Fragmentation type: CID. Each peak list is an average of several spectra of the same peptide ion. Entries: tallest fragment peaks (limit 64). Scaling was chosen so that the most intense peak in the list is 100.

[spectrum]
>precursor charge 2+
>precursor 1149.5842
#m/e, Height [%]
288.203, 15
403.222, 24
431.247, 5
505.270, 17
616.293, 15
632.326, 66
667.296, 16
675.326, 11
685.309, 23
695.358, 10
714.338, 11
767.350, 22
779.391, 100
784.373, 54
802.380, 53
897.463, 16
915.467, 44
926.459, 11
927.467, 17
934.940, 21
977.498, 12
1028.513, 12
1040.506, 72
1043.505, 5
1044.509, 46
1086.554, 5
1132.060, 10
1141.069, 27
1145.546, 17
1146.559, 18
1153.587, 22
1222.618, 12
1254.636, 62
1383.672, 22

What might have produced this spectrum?
ELATSNSVLETLNFFQTDLR, 99%

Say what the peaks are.
288.203: y2; 403.222: y3; 632.326: y5; 779.391: y6; 926.459: y7; 1040.506: y8; 1153.587: y9; 1254.636: y10; 1383.672: y11; 1028.513: y18++; 616.293: b6; 802.380: b8; 915.467: b9; 1044.509: b10; 1145.546: b11; 685.309: b7-H2O; 784.373: b8-H2O; 897.463: b9-H2O; 1141.069: parent-NH3++; 1146.559: b11 isotope

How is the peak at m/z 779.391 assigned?
The peak at m/z 779.391 is assigned to y6, which represents the last 6 residues (FQTDLR), charge 1+.

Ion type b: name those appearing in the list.
b6, b8, b9, b10 and b11.